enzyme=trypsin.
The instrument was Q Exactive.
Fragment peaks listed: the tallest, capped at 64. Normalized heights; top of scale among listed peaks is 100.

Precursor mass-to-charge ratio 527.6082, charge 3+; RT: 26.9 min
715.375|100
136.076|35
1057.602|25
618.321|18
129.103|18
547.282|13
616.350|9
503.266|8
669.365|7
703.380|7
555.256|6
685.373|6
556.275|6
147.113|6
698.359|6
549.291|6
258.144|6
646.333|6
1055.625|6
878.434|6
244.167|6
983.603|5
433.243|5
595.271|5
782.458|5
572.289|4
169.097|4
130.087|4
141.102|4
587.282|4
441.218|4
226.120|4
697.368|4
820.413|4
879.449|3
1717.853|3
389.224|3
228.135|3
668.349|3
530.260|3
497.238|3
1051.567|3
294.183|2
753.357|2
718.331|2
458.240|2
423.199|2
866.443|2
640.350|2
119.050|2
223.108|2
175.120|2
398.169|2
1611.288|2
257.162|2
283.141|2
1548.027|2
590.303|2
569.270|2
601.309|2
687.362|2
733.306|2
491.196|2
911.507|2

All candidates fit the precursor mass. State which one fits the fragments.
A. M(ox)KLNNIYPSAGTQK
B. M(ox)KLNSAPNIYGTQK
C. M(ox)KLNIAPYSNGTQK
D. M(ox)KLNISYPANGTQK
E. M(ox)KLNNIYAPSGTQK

Answer: D
The matched b and y ions number 4 for A, 5 for B, 6 for C, 11 for D and 4 for E.

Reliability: 0.99
Fragment matches:
y1-H2O	129.103
y1-NH3	130.087
immonium Y	136.076
int. PA-CO	141.102
y1	147.113
int. PA	169.097
int. LN	228.135
y2-H2O	257.162
y2-NH3	258.144
int. PAN	283.141
b3	389.224
y4	433.243
b4	503.266
y5-NH3	530.260
y5	547.282
int. PANGTQ	569.270
b5	616.350
y6	618.321
b6-H2O	685.373
y7-H2O	697.368
y7-NH3	698.359
b6	703.380
y7	715.375
b7	866.443
y8	878.434